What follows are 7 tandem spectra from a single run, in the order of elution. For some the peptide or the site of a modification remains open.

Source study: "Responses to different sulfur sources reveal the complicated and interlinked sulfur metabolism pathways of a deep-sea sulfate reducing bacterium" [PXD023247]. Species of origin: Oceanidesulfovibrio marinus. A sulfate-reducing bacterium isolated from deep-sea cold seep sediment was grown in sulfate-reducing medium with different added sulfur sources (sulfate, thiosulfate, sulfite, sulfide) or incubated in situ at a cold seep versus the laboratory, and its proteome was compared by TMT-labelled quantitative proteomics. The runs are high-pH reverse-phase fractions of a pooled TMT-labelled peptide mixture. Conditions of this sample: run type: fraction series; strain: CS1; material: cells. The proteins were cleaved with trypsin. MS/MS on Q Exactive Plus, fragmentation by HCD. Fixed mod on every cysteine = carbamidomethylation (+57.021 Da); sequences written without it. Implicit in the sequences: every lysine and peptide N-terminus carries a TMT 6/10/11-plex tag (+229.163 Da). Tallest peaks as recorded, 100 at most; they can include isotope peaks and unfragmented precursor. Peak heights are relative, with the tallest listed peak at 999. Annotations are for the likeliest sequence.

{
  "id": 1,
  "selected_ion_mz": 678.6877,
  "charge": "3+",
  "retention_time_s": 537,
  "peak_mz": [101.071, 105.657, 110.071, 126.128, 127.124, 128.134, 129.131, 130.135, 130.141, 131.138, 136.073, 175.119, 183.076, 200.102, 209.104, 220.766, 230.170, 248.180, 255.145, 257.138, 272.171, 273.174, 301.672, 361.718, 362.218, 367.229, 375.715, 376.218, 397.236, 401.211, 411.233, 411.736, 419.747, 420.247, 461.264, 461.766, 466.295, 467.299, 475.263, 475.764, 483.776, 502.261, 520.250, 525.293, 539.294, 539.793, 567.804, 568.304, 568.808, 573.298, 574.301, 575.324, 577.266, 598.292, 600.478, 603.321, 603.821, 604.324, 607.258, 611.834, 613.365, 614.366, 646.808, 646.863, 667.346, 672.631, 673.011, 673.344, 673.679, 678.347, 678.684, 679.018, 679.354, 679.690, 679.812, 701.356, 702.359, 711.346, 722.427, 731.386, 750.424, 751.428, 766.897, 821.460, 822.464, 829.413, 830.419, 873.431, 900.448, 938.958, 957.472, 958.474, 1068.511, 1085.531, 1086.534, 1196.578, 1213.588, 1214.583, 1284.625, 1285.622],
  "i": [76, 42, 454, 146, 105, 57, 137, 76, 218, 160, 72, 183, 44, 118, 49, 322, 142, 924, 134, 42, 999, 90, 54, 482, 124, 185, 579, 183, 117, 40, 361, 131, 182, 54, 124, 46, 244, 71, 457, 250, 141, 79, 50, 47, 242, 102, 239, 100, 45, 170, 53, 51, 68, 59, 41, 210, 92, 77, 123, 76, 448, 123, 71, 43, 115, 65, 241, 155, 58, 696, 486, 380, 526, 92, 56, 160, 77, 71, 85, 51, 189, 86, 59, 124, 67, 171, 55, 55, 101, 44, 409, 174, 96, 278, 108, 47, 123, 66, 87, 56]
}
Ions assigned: 175.119: y1, 272.171: y2, 401.211: y3, 502.261: y4, 573.298: y5, 701.356: y6, 829.413: y7, 900.448: y8, 957.472: y9, 1085.531: y10, 1213.588: y11, 1284.625: y12, 711.346: y13(2+), 367.229: b1, 466.295: b2, 613.365: b3, 750.424: b4, 375.715: b4(2+), 821.460: b5, 411.233: b5(2+), 475.263: b6(2+), 539.294: b7(2+), 567.804: b8(2+), 603.321: b9(2+), 667.346: b10(2+), 731.386: b11(2+), 766.897: b12(2+), 255.145: y2-17, 1068.511: y10-17, 598.292: y11-18(2+), 873.431: b14-17(2+), 722.427: a4, 673.011: precursor-17(3+), 678.684: precursor(3+), 200.102: internal AQ, 209.104: internal HA, 101.071: Imm-Q, 110.071: Imm-H, 230.170: tag ion, 126.128: reporter, 127.124: reporter, 128.134: reporter, 129.131: reporter, 130.135: reporter, 130.141: reporter, 131.138: reporter, 273.174: y2 13C, 376.218: b4(2+) 13C, 411.736: b5(2+) 13C, 467.299: b2 13C, 475.764: b6(2+) 13C, 539.793: b7(2+) 13C, 568.304: b8(2+) 13C, 568.808: b8(2+) 13C2, 574.301: y5 13C, 603.821: b9(2+) 13C, 604.324: b9(2+) 13C2, 614.366: b3 13C, 673.344: precursor-17(3+) 13C, 673.679: precursor-17(3+) 13C2, 679.018: precursor(3+) 13C, 679.354: precursor(3+) 13C2, 679.690: precursor(3+) 13C3, 702.359: y6 13C, 751.428: b4 13C, 822.464: b5 13C, 830.419: y7 13C, 958.474: y9 13C, 1086.534: y10 13C, 1214.583: y11 13C, 1285.622: y12 13C
Sequence: HVFHAQQGAQQATEPR, very strong, 99%
Chemical formula: C85[13C]4H137N28[15N]O26 | Protein match: F-type H+-transporting ATPase subunit gamma (DQK91_17070, A0A6P1ZCM6) | Cleavage: one end was not made by the enzyme

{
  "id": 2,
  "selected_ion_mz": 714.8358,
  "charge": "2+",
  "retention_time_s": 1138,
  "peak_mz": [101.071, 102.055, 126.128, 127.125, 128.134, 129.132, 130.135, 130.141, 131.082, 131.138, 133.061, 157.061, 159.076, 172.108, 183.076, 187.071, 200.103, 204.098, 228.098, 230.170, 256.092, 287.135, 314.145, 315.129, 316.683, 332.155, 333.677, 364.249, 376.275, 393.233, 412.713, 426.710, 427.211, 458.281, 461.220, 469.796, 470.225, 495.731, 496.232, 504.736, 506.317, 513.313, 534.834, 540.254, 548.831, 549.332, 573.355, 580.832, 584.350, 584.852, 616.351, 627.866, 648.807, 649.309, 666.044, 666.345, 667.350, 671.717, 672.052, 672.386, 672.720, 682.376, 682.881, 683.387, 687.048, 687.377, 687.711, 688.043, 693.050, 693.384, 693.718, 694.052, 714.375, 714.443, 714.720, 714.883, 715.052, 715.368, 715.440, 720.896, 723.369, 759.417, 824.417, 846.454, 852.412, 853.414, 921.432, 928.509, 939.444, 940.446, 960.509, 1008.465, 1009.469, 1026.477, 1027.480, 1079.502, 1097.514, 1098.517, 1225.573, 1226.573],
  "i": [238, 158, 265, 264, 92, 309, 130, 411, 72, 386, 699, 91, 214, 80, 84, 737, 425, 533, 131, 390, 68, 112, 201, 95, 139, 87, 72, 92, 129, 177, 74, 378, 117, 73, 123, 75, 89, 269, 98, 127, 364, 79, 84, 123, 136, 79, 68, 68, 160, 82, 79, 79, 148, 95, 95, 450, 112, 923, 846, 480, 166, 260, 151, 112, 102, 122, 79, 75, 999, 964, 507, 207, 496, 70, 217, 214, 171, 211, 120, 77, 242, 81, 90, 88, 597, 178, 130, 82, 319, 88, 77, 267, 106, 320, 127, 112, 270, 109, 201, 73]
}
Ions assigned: 133.061: y1, 204.098: y2, 332.155: y3, 393.233: b1, 506.317: b2, 666.345: b3, 723.369: b4, 852.412: b5, 939.444: b6, 1026.477: b7, 1097.514: b8, 1225.573: b9, 187.071: y2-17, 314.145: y3-18, 315.129: y3-17, 921.432: b6-18, 1008.465: b7-18, 1079.502: b8-18, 824.417: a5, 287.135: internal SAQ, 101.071: Imm-Q, 102.055: Imm-E, 230.170: tag ion, 126.128: reporter, 127.125: reporter, 128.134: reporter, 129.132: reporter, 130.135: reporter, 130.141: reporter, 131.138: reporter, 667.350: b3 13C, 853.414: b5 13C, 940.446: b6 13C, 1009.469: b7-18 13C, 1027.480: b7 13C, 1098.517: b8 13C, 1226.573: b9 13C
Sequence: YICGESSAQAN, very strong, 99%
Chemical formula: C56[13C]4H94N15[15N]O22S | Protein match: NADH-quinone oxidoreductase subunit F (DQK91_11055, A0A6P1ZG62) | Cleavage: one end was not made by the enzyme

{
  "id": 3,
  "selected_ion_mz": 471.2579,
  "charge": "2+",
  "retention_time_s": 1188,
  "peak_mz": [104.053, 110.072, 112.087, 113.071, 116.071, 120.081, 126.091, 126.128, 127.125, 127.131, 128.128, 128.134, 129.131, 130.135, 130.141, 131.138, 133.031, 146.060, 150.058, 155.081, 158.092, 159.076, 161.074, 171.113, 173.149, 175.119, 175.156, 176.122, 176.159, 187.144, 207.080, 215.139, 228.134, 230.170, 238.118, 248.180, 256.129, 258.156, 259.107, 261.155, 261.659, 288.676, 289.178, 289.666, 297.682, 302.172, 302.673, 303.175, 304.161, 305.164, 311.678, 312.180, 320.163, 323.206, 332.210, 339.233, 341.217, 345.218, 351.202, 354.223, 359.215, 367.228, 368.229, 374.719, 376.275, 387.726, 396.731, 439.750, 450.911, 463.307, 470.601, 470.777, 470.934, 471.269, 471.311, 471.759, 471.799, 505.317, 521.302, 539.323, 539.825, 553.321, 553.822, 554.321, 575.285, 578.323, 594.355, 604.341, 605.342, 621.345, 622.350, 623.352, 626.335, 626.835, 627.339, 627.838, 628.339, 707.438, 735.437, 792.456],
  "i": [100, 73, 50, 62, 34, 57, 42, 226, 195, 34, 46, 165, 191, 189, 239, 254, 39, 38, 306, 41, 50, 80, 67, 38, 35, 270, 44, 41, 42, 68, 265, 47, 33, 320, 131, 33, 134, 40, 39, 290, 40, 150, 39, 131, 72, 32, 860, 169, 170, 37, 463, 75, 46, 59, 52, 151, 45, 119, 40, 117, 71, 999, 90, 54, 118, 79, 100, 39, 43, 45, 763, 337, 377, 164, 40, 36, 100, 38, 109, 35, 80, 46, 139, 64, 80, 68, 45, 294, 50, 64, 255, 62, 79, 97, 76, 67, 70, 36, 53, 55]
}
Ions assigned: 150.058: y1, 207.080: y2, 320.163: y3, 575.285: y6, 367.228: b1, 521.302: b3, 622.350: b4, 311.678: b4(2+), 735.437: b5, 792.456: b6, 396.731: b6(2+), 604.341: b4-18, 302.673: b4-18(2+), 359.215: b5-18(2+), 387.726: b6-18(2+), 339.233: a1, 594.355: a4, 707.438: a5, 155.081: internal PG, 159.076: internal GT, 171.113: internal LG, 187.144: internal TL-28, 215.139: internal TL, 238.118: internal PGT-18, 256.129: internal PGT, 104.053: Imm-M, 110.072: Imm-H, 230.170: tag ion, 126.128: reporter, 127.125: reporter, 127.131: reporter, 128.128: reporter, 128.134: reporter, 129.131: reporter, 130.135: reporter, 130.141: reporter, 131.138: reporter, 303.175: b4-18(2+) 13C, 312.180: b4(2+) 13C, 368.229: b1 13C, 605.342: b4-18 13C, 623.352: b4 13C
Sequence: HPGTLGM, strong, 85%
Chemical formula: C38[13C]4H69N10[15N]O11S | Cleavage: one end was not made by the enzyme

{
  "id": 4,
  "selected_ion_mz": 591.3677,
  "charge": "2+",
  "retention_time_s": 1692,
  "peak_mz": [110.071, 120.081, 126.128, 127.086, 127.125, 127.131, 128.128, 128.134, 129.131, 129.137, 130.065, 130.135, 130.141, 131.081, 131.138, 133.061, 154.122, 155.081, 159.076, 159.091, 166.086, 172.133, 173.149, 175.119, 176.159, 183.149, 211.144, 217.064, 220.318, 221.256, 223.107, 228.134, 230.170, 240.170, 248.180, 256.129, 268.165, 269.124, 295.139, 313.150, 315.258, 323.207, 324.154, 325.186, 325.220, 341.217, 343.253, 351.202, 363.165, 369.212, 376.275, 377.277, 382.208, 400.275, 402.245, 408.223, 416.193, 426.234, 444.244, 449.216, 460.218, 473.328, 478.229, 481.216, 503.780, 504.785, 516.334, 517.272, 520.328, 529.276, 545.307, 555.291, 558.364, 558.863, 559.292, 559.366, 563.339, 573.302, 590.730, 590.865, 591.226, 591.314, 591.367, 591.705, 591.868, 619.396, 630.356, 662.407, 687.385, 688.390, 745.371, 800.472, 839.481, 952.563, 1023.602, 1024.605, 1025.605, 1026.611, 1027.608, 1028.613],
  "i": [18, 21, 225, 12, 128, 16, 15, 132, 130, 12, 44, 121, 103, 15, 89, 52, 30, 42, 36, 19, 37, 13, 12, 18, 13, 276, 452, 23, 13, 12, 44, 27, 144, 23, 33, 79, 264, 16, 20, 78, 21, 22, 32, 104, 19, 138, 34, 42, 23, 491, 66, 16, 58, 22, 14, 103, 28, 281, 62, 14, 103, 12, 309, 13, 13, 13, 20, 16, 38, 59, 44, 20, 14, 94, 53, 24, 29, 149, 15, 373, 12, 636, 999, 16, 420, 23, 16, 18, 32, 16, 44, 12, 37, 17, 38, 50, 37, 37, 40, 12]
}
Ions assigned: 376.275: y1, 520.328: y3, 619.396: y4, 839.481: y6, 343.253: b1, 400.275: b2, 563.339: b3, 662.407: b4, 315.258: a1, 591.367: precursor(2+), 230.170: tag ion, 126.128: reporter, 127.125: reporter, 127.131: reporter, 128.128: reporter, 128.134: reporter, 129.131: reporter, 129.137: reporter, 130.135: reporter, 130.141: reporter, 131.138: reporter, 377.277: y1 13C, 591.868: precursor(2+) 13C
Sequence: LGYVGSK, moderate, 70%

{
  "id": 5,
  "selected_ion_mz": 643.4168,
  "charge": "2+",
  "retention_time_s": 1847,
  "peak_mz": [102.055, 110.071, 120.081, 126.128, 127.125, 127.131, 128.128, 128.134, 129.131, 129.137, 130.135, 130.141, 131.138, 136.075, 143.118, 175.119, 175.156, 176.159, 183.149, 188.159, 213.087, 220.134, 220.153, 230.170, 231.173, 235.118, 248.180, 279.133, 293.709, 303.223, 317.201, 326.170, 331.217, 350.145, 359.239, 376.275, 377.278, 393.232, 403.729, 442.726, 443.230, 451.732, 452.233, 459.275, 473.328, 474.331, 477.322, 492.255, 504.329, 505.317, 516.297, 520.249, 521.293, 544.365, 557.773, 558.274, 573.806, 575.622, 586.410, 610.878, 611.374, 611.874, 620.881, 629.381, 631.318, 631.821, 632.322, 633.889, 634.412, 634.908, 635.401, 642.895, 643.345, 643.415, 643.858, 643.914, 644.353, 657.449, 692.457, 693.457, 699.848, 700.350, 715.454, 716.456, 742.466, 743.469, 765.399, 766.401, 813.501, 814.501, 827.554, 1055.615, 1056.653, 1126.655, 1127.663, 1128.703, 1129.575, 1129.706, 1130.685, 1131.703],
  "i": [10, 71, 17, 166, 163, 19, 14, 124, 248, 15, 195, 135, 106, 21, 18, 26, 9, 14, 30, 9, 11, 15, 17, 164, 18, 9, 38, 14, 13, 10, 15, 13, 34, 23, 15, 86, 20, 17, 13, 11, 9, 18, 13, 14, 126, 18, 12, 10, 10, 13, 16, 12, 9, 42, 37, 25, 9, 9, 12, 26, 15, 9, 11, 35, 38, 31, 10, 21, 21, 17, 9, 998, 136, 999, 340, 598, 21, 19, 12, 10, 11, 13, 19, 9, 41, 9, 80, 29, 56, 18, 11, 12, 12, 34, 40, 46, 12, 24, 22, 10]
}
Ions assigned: 376.275: y1, 473.328: y2, 544.365: y3, 657.449: y4, 827.554: y6, 331.217: b1, 459.275: b2, 516.297: b3, 629.381: b4, 742.466: b5, 813.501: b6, 303.223: a1, 634.412: precursor-18(2+), 643.415: precursor(2+), 230.170: tag ion, 126.128: reporter, 127.125: reporter, 127.131: reporter, 128.128: reporter, 128.134: reporter, 129.131: reporter, 129.137: reporter, 130.135: reporter, 130.141: reporter, 131.138: reporter, 231.173: tag ion 13C, 377.278: y1 13C, 474.331: y2 13C, 634.908: precursor-18(2+) 13C, 643.914: precursor(2+) 13C, 743.469: b5 13C, 814.501: b6 13C
Sequence: TQGLLAPK, very strong, 99%
Chemical formula: C53[13C]8H106N12[15N]2O15 | Protein match: Tripartite tricarboxylate transporter substrate binding protein (DQK91_20505, A0A6P1ZAL9) | Cleavage: one end was not made by the enzyme

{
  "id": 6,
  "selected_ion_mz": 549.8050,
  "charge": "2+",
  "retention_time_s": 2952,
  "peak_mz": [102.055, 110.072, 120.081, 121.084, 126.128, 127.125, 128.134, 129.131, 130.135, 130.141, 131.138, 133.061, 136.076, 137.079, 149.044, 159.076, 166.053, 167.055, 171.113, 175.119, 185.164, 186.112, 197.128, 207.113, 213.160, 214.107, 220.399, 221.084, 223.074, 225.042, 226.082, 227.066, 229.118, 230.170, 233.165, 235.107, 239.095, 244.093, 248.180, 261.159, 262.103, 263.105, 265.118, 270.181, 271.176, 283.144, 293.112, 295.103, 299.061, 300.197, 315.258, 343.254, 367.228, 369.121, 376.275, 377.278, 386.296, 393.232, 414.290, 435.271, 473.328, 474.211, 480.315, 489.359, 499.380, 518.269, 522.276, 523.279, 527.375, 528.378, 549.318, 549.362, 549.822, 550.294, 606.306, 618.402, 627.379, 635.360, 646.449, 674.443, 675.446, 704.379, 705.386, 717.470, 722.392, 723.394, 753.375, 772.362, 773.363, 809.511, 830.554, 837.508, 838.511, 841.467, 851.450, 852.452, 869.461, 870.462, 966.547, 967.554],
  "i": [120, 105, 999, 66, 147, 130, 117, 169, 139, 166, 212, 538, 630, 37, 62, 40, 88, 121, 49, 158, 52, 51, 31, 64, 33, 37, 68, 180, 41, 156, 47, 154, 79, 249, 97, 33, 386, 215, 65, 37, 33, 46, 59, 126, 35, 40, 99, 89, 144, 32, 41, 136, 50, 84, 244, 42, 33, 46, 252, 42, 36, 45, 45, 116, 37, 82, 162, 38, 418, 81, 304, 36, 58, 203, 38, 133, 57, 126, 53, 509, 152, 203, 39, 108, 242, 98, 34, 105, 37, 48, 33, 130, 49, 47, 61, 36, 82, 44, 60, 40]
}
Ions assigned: 133.061: y1, 262.103: y2, 343.254: b1, 414.290: b2, 527.375: b3, 674.443: b4, 837.508: b5, 966.547: b6, 244.093: y2-18, 315.258: a1, 386.296: a2, 499.380: a3, 646.449: a4, 809.511: a5, 102.055: Imm-E, 120.081: Imm-F, 136.076: Imm-Y, 230.170: tag ion, 126.128: reporter, 127.125: reporter, 128.134: reporter, 129.131: reporter, 130.135: reporter, 130.141: reporter, 131.138: reporter, 121.084: Imm-F 13C, 137.079: Imm-Y 13C, 528.378: b3 13C, 675.446: b4 13C, 838.511: b5 13C, 967.554: b6 13C
Sequence: IAIFYEN, very strong, 98%
Chemical formula: C50[13C]4H80N9[15N]O14 | Cleavage: one end was not made by the enzyme

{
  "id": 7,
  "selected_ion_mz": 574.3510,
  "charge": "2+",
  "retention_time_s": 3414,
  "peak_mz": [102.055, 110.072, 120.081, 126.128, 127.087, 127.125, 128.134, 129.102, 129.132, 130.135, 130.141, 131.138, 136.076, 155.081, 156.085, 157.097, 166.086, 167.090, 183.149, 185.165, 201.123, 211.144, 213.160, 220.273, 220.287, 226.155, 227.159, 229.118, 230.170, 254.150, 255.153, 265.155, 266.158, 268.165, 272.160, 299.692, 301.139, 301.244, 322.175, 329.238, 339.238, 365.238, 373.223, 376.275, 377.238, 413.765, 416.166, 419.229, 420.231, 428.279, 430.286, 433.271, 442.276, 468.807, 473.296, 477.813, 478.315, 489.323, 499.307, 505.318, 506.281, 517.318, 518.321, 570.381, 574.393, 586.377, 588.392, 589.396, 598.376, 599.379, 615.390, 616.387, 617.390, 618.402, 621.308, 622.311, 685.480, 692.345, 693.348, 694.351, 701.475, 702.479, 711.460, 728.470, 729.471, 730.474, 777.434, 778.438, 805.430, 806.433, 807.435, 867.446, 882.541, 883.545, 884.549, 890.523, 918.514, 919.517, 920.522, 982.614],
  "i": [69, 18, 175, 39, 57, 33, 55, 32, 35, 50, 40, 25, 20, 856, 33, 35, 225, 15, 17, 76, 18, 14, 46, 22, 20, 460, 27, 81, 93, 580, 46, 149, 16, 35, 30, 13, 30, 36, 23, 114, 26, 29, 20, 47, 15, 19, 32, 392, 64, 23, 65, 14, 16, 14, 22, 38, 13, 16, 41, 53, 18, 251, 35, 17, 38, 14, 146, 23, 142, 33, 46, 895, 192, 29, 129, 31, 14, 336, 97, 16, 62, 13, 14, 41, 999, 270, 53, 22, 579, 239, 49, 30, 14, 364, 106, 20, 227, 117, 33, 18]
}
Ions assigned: 166.086: y1, 265.155: y2, 322.175: y3, 419.229: y4, 329.238: b1, 430.286: b2, 517.318: b3, 616.387: b4, 729.471: b5, 883.545: b7, 982.614: b8, 499.307: b3-18, 598.376: b4-18, 711.460: b5-18, 301.244: a1, 489.323: a3, 588.392: a4, 701.475: a5, 127.087: internal PG-28, 129.102: internal GV-28, 155.081: internal PG, 157.097: internal GV, 183.149: internal LP-28, 185.165: internal VL-28, 211.144: internal LP, 213.160: internal VL, 254.150: internal PGV, 268.165: internal LPG, 120.081: Imm-F, 230.170: tag ion, 126.128: reporter, 127.125: reporter, 128.134: reporter, 129.132: reporter, 130.135: reporter, 130.141: reporter, 131.138: reporter, 156.085: internal PG 13C, 167.090: y1 13C, 255.153: internal PGV 13C, 266.158: y2 13C, 420.231: y4 13C, 518.321: b3 13C, 589.396: a4 13C, 599.379: b4-18 13C, 617.390: b4 13C, 702.479: a5 13C, 730.474: b5 13C, 884.549: b7 13C
Sequence: VTSVLPGVF, very strong, 99%
Chemical formula: C52[13C]4H91N10[15N]O14 | Protein match: Class II fructose-bisphosphate aldolase (DQK91_13080, A0A6P1ZFB1) | Cleavage: one end was not made by the enzyme